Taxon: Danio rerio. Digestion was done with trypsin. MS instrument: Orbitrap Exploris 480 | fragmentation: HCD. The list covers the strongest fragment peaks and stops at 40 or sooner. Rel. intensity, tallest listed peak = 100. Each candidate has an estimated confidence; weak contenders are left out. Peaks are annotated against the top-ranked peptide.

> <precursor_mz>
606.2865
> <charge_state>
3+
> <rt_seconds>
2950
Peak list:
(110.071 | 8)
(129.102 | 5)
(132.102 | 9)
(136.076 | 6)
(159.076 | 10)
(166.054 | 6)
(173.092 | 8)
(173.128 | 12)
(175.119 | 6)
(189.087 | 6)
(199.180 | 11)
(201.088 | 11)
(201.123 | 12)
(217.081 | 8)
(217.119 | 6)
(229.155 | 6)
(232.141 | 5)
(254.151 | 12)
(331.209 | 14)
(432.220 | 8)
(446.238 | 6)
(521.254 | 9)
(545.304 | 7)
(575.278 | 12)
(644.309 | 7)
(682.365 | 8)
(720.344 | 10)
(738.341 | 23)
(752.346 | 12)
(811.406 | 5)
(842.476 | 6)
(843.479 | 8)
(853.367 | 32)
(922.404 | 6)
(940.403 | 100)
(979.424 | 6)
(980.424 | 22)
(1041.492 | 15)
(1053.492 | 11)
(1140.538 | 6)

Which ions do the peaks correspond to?
175.12 (y1+), 232.14 (y2+), 432.22 (y4+), 545.30 (y5+), 682.37 (y6+), 811.41 (y7+), 1041.49 (y9+), 521.25 (y9++), 644.31 (y11++), 752.35 (y13++), 201.09 (b2+), 720.34 (y13-CH4SO++), 173.09 (a2+), 110.07 (immonium H)

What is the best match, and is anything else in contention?
EAISEM[Oxidation]VTEEHLAEGR
Chance of being right: 99%

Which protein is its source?
Malic enzyme (me3, A4QPA0), residues 517 to 532.

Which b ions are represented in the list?
b2.